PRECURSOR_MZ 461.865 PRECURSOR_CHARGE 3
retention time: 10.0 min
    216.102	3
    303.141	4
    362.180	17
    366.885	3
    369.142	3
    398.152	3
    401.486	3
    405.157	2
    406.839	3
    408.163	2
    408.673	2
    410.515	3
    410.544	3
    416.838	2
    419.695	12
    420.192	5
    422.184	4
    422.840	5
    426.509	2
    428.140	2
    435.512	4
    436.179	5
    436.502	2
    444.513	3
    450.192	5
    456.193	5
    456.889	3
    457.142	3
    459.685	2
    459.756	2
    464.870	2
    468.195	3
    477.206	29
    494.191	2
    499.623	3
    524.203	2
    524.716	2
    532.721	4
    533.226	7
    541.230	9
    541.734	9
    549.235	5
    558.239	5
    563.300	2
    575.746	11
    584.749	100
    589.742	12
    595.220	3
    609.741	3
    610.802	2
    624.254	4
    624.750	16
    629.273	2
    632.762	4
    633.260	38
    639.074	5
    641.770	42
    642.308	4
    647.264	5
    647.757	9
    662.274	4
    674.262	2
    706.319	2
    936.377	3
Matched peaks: 362.180 y5^2; 419.695 y6^2 +D; 477.206 y7^2 +D; 541.230 y8^2 +Q; 584.749 y9^2 +S; 641.770 y10^2 +N; 436.179 y3-NH3; 706.319 y5-NH3; 936.377 y7-NH3; 468.195 y7-H2O^2; 532.721 y8-NH3^2; 575.746 y9-H2O^2; 632.762 y10-H2O^2; 633.260 y10-NH3^2; 456.193 prec-NH3^3; 541.734 y8^2 M+1
Best match: TNSQDDNRYDR - 99%
Theoretical neutral mass: 1382.5811 Da
Share of listed intensity explained: 62%
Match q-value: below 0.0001

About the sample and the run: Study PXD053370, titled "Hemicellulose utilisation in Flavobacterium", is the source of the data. The sample derives from Flavobacterium sp. F52. Sample details: strain: DSM2064 (UW101); material: whole cells; medium: minimal A medium with glucose. For digestion, trypsin was used. Data were collected on Orbitrap Fusion.